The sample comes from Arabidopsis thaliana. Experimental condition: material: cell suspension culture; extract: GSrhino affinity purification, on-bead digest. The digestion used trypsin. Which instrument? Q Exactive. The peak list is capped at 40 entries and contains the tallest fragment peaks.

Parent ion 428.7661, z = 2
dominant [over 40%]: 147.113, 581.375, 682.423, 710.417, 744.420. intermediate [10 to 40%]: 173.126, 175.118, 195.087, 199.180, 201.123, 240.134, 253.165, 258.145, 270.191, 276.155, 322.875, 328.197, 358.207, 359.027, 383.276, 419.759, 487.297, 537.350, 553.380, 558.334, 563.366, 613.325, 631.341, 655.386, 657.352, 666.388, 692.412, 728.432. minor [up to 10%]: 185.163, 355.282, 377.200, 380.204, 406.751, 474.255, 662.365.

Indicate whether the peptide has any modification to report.
None.

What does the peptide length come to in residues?
Its length is 7 residues.

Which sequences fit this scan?
IRLPTEK
Confidence in the match: 0.99

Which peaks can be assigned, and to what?
147.113 (y1), 253.165 (b2-NH3), 258.145 (y2-H2O), 270.191 (b2), 276.155 (y2), 355.282 (a3), 377.200 (y3), 383.276 (b3), 419.759 (parent-H2O++), 474.255 (y4), 553.380 (a5), 563.366 (b5-H2O), 581.375 (b5), 682.423 (a6), 692.412 (b6-H2O), 710.417 (b6)

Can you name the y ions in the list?
y1, y2, y3 and y4.

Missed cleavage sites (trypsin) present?
1 altogether: after R2.

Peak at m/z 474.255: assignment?
Peak at m/z 474.255, assigned y4: the last 4 residues (PTEK), charge 1+.